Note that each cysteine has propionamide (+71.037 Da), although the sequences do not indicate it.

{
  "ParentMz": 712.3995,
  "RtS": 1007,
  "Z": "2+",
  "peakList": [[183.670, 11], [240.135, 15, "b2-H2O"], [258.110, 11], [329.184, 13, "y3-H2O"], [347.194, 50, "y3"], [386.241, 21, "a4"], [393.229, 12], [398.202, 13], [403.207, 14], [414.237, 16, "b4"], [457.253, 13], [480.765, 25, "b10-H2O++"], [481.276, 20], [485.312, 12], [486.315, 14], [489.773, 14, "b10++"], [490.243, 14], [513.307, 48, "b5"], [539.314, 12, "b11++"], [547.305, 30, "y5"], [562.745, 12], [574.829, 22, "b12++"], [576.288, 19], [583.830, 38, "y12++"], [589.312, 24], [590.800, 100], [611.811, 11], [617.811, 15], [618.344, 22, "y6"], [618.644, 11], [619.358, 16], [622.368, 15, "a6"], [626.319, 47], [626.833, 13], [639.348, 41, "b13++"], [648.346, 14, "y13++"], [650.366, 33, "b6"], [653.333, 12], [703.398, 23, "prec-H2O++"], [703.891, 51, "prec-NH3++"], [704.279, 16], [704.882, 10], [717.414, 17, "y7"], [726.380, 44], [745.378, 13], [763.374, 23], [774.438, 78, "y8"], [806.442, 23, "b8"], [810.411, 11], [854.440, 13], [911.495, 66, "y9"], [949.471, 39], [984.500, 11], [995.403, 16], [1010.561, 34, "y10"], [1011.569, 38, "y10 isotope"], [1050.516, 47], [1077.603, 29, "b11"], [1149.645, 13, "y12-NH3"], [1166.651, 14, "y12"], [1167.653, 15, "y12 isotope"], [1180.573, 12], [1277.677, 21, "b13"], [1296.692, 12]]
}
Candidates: {"KEGVVHGVATVAEK": 0.99}
Modifications: none; Formula: C62H106N18O20; Share of listed intensity explained: 56%; Protein match: Alpha-synuclein (SNCA, P37840); Location: 45-58; Taxon: Homo sapiens; Measured neutral mass: 1422.784 Da; Cleavage: one end was not made by the enzyme; Order taken from the database: G3-V4

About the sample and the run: The biological source of the sample is Homo sapiens. Pathological Tau was isolated from post-mortem brains of people with different tauopathies (Alzheimer disease, familial AD, chronic traumatic encephalopathy, corticobasal degeneration, Pick's disease, progressive supranuclear palsy, dementia with Lewy bodies) and healthy controls to map disease-specific post-translational modifications. This subset holds data-dependent acquisition runs of sarkosyl-insoluble Tau fractions from Alzheimer disease and chronic traumatic encephalopathy cases. Conditions of this sample: material: cerebral cortex; clinical group: chronic traumatic encephalopathy; extract: sarkosyl-insoluble fraction. The sample was digested using trypsin. The instrument in this experiment was timsTOF Pro.